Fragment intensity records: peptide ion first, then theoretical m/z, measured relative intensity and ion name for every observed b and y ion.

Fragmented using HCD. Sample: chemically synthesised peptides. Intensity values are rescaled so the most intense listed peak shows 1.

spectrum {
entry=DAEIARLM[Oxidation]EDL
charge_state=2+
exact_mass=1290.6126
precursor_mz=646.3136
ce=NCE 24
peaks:
(316.114,1.00) [b3]
(863.429,0.73) [y7]
(187.071,0.48) [b2]
(976.513,0.41) [y8]
(916.456,0.37) [b8]
(247.129,0.29) [y2]
(429.198,0.25) [b4]
(580.766,0.24) [b10^2+]
(792.392,0.23) [y6]
(769.420,0.20) [b7]
(656.336,0.19) [b6]
(1045.498,0.18) [b9]
(132.102,0.18) [y1]
(1160.525,0.17) [b10]
(376.171,0.17) [y3]
(1105.556,0.13) [y9]
(553.282,0.11) [y9^2+]
(636.291,0.10) [y5]
(500.235,0.09) [b5]
(488.760,0.06) [y8^2+]
(458.731,0.06) [b8^2+]
(385.214,0.01) [b7^2+]
(588.800,0.01) [y10^2+]
}

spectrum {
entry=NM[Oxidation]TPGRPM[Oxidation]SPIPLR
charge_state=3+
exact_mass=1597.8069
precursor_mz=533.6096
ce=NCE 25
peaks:
(618.848,1.00) [y11^2+]
(669.372,0.61) [y12^2+]
(262.086,0.29) [b2]
(363.133,0.06) [b3]
(385.256,0.04) [y3]
(570.321,0.04) [y10^2+]
(175.119,0.04) [y1]
(463.760,0.02) [y8^2+]
(595.393,0.02) [y5]
(926.513,0.01) [y8]
(682.425,0.01) [y6]
}

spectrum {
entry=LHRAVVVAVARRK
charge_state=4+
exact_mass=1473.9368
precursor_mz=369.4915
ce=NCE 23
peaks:
(454.625,1.00) [y12^3+]
(449.801,0.20) [y8^2+]
(408.939,0.20) [y11^3+]
(400.267,0.17) [y7^2+]
(350.732,0.10) [y6^2+]
(289.182,0.09) [b5^2+]
(338.716,0.04) [b6^2+]
(499.335,0.04) [y9^2+]
(577.357,0.03) [b5]
(239.648,0.03) [b4^2+]
(251.150,0.02) [b2]
(147.113,0.02) [y1]
(204.129,0.02) [b3^2+]
(407.251,0.02) [b3]
(388.250,0.02) [b7^2+]
(534.854,0.02) [y10^2+]
(676.425,0.02) [b6]
(267.180,0.02) [y7^3+]
(478.288,0.01) [b4]
(443.618,0.01) [b12^3+]
(300.203,0.01) [y8^3+]
}

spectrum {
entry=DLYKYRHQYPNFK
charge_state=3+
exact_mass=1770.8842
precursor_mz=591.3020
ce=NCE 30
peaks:
(772.394,1.00) [y11^2+]
(690.862,0.74) [y10^2+]
(147.113,0.60) [y1]
(626.815,0.58) [y9^2+]
(229.118,0.38) [b2]
(739.862,0.38) [b11^2+]
(505.277,0.27) [y4]
(813.397,0.20) [b12^2+]
(634.315,0.13) [b9^2+]
(294.181,0.11) [y2]
(682.841,0.10) [b10^2+]
(668.340,0.10) [y5]
(796.399,0.09) [y6]
(545.283,0.08) [y8^2+]
(467.233,0.06) [y7^2+]
(520.277,0.06) [b4]
}

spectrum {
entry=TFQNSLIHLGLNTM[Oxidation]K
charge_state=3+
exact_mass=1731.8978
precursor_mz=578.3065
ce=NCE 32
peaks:
(679.344,1.00) [y6]
(929.487,0.67) [y8]
(678.869,0.65) [y12^2+]
(249.123,0.63) [b2]
(742.898,0.60) [y13^2+]
(792.428,0.48) [y7]
(465.247,0.43) [y8^2+]
(621.847,0.31) [y11^2+]
(578.331,0.30) [y10^2+]
(521.789,0.24) [y9^2+]
(147.113,0.19) [y1]
(1042.571,0.18) [y9]
(294.148,0.17) [y2]
(509.239,0.15) [y4]
(395.196,0.15) [y3]
(377.182,0.11) [b3]
(816.432,0.10) [y14^2+]
(669.862,0.09) [b12^2+]
(1242.688,0.06) [y11]
(1155.655,0.05) [y10]
(612.840,0.05) [b11^2+]
(491.225,0.04) [b4]
(471.246,0.02) [b8^2+]
(396.718,0.02) [y7^2+]
(1356.730,0.01) [y12]
(941.484,0.01) [b8]
(804.425,0.01) [b7]
(691.341,0.01) [b6]
}

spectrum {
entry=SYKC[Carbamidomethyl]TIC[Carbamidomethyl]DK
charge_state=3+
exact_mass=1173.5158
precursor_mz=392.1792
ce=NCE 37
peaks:
(422.170,1.00) [y3]
(262.140,0.54) [y2]
(147.113,0.41) [y1]
(535.254,0.21) [y4]
(796.333,0.20) [y6]
(636.302,0.12) [y5]
(539.228,0.09) [b4]
(640.276,0.07) [b5]
(251.103,0.03) [b2]
}

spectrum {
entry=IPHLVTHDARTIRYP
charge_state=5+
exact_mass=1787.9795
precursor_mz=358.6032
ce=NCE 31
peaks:
(438.756,1.00) [y7^2+]
(664.857,0.44) [y11^2+]
(615.323,0.41) [y10^2+]
(496.270,0.40) [y8^2+]
(721.399,0.32) [y12^2+]
(564.799,0.18) [y9^2+]
(526.955,0.16) [y13^3+]
(376.868,0.15) [y9^3+]
(116.071,0.14) [y1]
(649.367,0.10) [y5]
(348.203,0.10) [b3]
(548.319,0.08) [y4]
(435.235,0.06) [y3]
(279.134,0.06) [y2]
(410.551,0.05) [y10^3+]
}

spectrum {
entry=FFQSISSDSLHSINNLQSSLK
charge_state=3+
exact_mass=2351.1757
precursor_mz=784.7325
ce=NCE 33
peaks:
(1103.605,1.00) [y10]
(865.439,0.89) [y16^2+]
(295.144,0.85) [b2]
(147.113,0.70) [y1]
(965.497,0.69) [y18^2+]
(434.261,0.63) [y4]
(423.203,0.49) [b3]
(903.489,0.48) [y8]
(1240.664,0.47) [y11]
(1029.527,0.41) [y19^2+]
(620.836,0.36) [y11^2+]
(347.229,0.36) [y3]
(260.197,0.34) [y2]
(562.320,0.27) [y5]
(921.981,0.25) [y17^2+]
(510.235,0.25) [b4]
(1016.573,0.25) [y9]
(720.894,0.16) [y13^2+]
(789.446,0.15) [y7]
}